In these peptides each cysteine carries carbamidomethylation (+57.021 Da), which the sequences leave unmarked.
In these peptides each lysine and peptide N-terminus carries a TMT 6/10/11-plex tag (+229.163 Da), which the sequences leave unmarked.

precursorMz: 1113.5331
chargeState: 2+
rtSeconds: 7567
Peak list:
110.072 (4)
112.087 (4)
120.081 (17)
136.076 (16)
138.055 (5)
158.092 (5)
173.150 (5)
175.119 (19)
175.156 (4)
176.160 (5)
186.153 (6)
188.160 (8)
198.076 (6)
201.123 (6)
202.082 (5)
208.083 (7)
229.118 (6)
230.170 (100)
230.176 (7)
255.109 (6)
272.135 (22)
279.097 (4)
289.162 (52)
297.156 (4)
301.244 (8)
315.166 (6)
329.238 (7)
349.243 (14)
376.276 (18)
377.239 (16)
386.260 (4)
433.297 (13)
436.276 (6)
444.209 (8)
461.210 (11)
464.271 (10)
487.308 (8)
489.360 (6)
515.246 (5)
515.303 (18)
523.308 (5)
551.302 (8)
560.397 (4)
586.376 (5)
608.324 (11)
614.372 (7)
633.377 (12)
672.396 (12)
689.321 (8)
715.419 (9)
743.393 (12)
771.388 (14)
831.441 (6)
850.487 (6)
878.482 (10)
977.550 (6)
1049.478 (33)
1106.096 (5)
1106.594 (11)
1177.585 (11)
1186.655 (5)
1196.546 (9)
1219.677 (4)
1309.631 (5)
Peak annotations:
112.087	imm R-NH3
120.081	imm F
136.076	imm Y
158.092	y1-NH3
175.119	y1
201.123	VE-CO internal
229.118	VE internal
230.170	intact tag
272.135	y2-NH3
279.097	YD internal
289.162	y2
349.243	a1
377.239	b1
436.276	a2
461.210	y4
464.271	b2
523.308	a3
551.302	b3
608.324	b4
689.321	y6
743.393	a5
771.388	b5
1049.478	b7
1177.585	y10
1196.546	b8
1309.631	b9
Best match: FSSGYYDFLVEVEGDNR - 99%
Molecular formula: C98[13C]4H145N22[15N]O33
Error: +1.7 ppm
Intensity explained: 61%
Bond coverage: 12 of 16
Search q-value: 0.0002
Taxon: Homo sapiens
Precursor neutral mass: 2225.052 Da
Order taken from the database: Y6-D7, V10-E11, V12-E13, G14-D15

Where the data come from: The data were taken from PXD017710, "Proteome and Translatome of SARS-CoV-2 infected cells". Sample species: Homo sapiens. Proteins were digested with trypsin. The fragmentation method was HCD, and the measurements were made on Q Exactive HF.